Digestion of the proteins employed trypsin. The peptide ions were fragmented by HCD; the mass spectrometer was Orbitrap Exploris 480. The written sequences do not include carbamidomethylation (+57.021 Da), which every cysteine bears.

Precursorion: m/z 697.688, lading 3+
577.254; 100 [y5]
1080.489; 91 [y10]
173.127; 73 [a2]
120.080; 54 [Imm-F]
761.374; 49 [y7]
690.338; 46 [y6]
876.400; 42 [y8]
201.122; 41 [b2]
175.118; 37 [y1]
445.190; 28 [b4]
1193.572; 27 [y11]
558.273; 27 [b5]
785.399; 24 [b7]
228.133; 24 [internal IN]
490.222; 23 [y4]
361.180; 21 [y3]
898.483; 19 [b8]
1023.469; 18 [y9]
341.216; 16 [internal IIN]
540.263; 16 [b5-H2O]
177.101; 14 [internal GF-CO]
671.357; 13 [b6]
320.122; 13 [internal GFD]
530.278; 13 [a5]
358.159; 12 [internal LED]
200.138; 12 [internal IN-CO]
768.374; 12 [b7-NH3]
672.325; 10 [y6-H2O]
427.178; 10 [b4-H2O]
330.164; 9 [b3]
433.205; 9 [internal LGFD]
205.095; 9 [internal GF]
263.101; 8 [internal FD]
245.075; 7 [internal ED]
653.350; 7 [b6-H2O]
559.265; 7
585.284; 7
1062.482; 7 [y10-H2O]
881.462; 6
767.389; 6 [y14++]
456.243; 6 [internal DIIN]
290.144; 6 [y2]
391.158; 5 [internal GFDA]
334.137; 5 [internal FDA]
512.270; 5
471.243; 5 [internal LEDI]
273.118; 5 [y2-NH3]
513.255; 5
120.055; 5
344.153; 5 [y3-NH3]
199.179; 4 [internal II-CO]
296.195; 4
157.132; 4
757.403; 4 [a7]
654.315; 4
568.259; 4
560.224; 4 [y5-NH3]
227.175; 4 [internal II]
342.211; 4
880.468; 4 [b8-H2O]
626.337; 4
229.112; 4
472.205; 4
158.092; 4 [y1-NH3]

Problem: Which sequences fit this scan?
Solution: SLEDIINILGFDALSEADR - confident, 99%

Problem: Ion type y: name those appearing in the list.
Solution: y1, y2, y3, y4, y5, y6, y7, y8, y9, y10, y11 and y14.

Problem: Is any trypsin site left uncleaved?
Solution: No.

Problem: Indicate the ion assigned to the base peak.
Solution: m/z: 577.254 | Ion: y5 | Description: the last 5 residues (SEADR), charge 1+